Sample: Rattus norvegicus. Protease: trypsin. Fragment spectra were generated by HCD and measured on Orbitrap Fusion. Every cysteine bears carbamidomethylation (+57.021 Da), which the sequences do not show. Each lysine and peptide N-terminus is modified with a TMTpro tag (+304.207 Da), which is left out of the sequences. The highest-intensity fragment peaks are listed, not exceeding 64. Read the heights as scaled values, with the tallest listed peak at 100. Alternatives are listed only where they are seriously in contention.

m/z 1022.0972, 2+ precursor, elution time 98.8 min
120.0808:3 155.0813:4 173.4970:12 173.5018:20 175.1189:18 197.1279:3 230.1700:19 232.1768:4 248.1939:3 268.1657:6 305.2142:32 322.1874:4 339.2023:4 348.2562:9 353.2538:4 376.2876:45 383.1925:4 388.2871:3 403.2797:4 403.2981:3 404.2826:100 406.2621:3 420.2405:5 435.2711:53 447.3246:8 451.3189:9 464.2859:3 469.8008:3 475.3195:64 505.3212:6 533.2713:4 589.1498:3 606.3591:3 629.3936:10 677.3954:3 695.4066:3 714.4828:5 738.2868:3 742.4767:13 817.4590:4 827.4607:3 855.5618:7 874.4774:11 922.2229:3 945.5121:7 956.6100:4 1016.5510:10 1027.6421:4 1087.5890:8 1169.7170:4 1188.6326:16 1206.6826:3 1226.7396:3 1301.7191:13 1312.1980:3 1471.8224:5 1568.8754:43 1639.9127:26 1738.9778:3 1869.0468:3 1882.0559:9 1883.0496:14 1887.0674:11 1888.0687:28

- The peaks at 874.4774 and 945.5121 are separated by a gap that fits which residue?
  Peak-to-peak difference 71.0347; matches alanine (A), residue mass 71.0371.

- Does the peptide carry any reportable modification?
  No modification to report.

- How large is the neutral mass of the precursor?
  The m/z less the proton mass (1.00728), all multiplied by 2, is 2042.180 Da.

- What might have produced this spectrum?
  VAPGILTAAAGPVADLFR
ID confidence: 99%
Also possible: none close

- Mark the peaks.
  120.0808 = immonium F, 155.0813 = PG internal, 175.1189 = y1, 197.1279 = PV internal, 268.1657 = PGI internal, 305.2142 = tag ion, 322.1874 = y2, 339.2023 = APGI internal, 376.2876 = a1, 383.1925 = PVAD internal, 404.2826 = b1, 435.2711 = y3, 447.3246 = a2, 475.3195 = b2, 533.2713 = y4-NH3, 629.3936 = b4, 714.4828 = a5, 742.4767 = b5, 817.4590 = y7, 855.5618 = b6, 874.4774 = y8, 945.5121 = y9, 956.6100 = b7, 1016.5510 = y10, 1027.6421 = b8, 1087.5890 = y11, 1169.7170 = b10, 1188.6326 = y12, 1226.7396 = b11, 1301.7191 = y13, 1471.8224 = y15, 1568.8754 = y16, 1639.9127 = y17

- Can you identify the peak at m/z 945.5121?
  What appears at m/z 945.5121 is y9, namely the last 9 residues (AGPVADLFR), charge 1+.

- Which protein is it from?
  Similar to RalBP1 associated Eps domain containing protein 2 (RalBP1-interacting protein 2) (Predicted) (Reps2, A6K2P2), residues 50 to 67.

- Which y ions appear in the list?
  y1, y2, y3, y7, y8, y9, y10, y11, y12, y13, y15, y16 and y17.

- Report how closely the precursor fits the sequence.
  Error -2.5 ppm vs. calculated m/z 1022.0997.